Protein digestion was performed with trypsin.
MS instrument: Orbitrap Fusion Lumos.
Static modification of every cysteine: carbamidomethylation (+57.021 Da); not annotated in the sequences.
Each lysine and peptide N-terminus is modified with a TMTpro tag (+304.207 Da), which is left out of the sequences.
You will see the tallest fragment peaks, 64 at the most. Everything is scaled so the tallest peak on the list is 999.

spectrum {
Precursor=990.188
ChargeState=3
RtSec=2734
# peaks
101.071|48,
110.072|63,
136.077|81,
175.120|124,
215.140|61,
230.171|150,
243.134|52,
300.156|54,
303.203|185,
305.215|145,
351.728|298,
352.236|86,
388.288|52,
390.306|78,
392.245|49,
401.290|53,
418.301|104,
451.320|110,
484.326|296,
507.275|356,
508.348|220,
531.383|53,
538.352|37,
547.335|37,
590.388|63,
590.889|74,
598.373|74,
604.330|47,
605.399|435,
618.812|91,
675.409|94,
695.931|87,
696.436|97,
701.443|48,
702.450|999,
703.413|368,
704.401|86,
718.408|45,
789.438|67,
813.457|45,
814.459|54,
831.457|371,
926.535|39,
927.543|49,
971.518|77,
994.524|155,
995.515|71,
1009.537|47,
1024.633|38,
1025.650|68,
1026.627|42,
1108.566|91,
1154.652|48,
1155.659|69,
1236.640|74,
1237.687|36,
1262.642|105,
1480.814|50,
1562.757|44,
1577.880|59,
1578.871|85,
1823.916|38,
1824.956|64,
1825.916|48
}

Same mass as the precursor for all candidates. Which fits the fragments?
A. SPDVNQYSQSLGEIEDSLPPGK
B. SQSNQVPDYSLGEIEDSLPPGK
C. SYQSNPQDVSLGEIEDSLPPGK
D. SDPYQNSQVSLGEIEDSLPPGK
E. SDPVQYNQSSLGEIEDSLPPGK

SDPVQYNQSSLGEIEDSLPPGK, choice E. Matches (b and y ions) = 9 for A, 7 for B, 8 for C, 9 for D and 13 for E.

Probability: 0.99
Interpreted peaks: 451.320 = y1 | 508.348 = y2 | 605.399 = y3 | 303.203 = y3++ | 702.450 = y4 | 351.728 = y4++ | 392.245 = b1 | 507.275 = b2 | 604.330 = b3 | 831.457 = b5 | 994.524 = b6 | 1108.566 = b7 | 1236.640 = b8 | 814.459 = y13-H2O++ | 813.457 = b5-H2O | 215.140 = internal EI-CO | 243.134 = internal EI | 300.156 = internal LGE | 101.071 = Q immonium | 136.077 = Y immonium | 305.215 = whole tag